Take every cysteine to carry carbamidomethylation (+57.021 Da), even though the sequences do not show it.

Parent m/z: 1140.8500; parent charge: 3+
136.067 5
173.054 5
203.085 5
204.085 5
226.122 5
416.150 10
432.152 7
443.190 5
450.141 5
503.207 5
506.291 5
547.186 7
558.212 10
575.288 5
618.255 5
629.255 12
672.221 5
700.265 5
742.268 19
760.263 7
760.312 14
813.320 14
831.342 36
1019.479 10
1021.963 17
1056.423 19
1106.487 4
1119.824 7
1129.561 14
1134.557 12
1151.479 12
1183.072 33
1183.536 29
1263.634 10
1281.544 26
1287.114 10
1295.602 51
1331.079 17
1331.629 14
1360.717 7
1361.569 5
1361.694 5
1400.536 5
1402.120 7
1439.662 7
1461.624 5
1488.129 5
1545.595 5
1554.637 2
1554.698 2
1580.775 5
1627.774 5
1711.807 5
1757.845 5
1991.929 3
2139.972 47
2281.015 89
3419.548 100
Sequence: AMDGQDAAAPQPGAPPPHPSS[+79.9663]PLTQQAM[+15.9949]ELEGK
Chance of being right: 0.40
Other possibilities: AMDGQDAAAPQPGAPPPHPS[+79.9663]SPLTQQAM[+15.9949]ELEGK, probability 0.10; AMDGQDAAAPQPGAPPPHPSSPLT[+79.9663]QQAM[+15.9949]ELEGK, probability 0.05
The fragments leave the site open.
Neutral mass: 3419.528 Da
Labelled peaks for the leading candidate:
y24++ 1295.602
y19 2139.972
b9 831.342
b14 1281.544
b11 1056.423
y18++ 1021.963
b9-H2O 813.320
y11 1263.634
y24-NH3++ 1287.114
internal MDGQ 432.152
b2 203.085
b7-NH3 672.221
b15-NH3 1361.569
b29++ 1488.129
b17-H2O 1554.698

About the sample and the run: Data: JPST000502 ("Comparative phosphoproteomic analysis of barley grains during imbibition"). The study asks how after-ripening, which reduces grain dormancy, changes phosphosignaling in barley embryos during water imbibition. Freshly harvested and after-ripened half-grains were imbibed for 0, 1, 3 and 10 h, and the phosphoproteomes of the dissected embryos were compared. Sample conditions: organism: Hordeum vulgare; strain: Golden Promise; material: embryo; extract: phosphopeptide enrichment (HAMMOC, titania). Protease: trypsin. Data were collected on TripleTOF 5600.